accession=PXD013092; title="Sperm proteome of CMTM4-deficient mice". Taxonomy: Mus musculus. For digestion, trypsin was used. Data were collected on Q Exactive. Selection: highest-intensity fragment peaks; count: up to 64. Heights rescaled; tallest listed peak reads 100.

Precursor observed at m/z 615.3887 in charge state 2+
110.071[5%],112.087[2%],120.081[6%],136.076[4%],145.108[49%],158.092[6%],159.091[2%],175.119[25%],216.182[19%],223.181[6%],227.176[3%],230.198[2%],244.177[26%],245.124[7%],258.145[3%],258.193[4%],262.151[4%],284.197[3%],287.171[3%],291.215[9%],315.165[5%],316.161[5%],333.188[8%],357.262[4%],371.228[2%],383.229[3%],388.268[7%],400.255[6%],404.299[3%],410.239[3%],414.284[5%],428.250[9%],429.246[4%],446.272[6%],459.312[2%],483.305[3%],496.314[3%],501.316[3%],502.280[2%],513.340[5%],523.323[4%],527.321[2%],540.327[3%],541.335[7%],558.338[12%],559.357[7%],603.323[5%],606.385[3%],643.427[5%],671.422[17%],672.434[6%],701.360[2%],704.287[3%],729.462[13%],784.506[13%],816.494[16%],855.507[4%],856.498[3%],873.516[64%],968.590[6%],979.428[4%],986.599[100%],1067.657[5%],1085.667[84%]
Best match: (itraq4)-VLGSGLLLASR
Assignment confidence: almost certain
Lower-ranked matches: none close
Mods: an iTRAQ 4-plex tag on the N-terminus; Chemical formula: C52[13C]3H100N15[15N]O15; Theoretical neutral mass: 1228.7625 Da; Intensity explained: 69%; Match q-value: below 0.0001; From protein: Sphingomyelin phosphodiesterase 5 (Smpd5, D6MZJ6); Residues whose order the peaks leave open: none
Ions assigned: 986.599 y10 | 873.516 y9 | 145.108 cleaved tag | 244.177 b1 | 175.119 y1 | 216.182 a1 | 671.422 b6 | 816.494 y8 | 784.506 b7 | 729.462 y7 | 558.338 b5 | 333.188 y3 | 559.357 y5 | 245.124 y2-NH3 | 968.590 y10-H2O | 158.092 y1-NH3 | 672.434 y6 | 446.272 y4 | 315.165 int(LGSG) | 643.427 a6 | 414.284 b3 | 316.161 y3-NH3 | 357.262 b2 | 262.151 y2 | 855.507 y9-H2O | 429.246 y4-NH3 | 540.327 b5-H2O | 284.197 int(GLL) | 606.385 precursor-H2O(2+) | 483.305 b4-H2O | 227.176 int(LL) | 501.316 b4 | 258.145 int(LGS) | 112.087 imm(R-NH3) | 371.228 int(SGLL)